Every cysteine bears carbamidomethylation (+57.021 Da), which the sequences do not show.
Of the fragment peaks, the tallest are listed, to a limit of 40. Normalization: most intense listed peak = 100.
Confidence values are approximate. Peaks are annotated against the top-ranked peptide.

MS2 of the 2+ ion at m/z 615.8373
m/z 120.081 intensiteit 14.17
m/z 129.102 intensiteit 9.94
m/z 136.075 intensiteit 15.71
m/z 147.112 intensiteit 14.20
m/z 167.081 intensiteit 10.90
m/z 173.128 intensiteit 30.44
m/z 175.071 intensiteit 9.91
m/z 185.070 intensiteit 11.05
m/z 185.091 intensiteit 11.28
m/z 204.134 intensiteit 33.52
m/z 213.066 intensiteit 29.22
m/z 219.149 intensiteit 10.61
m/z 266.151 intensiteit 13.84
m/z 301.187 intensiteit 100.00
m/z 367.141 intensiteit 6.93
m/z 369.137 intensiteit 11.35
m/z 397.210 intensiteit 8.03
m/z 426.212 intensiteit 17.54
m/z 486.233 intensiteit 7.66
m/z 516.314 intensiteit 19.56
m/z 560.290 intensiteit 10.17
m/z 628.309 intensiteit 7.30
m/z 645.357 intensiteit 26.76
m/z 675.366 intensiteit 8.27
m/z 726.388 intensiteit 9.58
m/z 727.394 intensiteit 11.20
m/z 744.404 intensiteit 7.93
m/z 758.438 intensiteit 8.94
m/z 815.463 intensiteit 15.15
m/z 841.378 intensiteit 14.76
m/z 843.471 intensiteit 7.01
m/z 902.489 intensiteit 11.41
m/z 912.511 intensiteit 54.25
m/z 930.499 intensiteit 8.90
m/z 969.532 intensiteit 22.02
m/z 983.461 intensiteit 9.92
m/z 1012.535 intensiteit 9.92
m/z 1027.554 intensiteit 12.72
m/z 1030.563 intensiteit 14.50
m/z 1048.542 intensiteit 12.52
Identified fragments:
301.19,a3
173.13,a2
969.53,b9
147.11,y1
902.49,y8
129.10,y1-H2O
1012.54,y9-H2O
675.37,y6
Call: SIQNLNSLVDK
Estimated confidence: almost certain, 99%
Other candidates: n/a
Elemental formula: C52H91N15O19; Monoisotopic mass: 1229.6616 Da; Error: -1.2 ppm; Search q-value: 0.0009; Measured neutral mass: 1229.660 Da

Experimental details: Protease used: trypsin. Spectra from Orbitrap Fusion Lumos.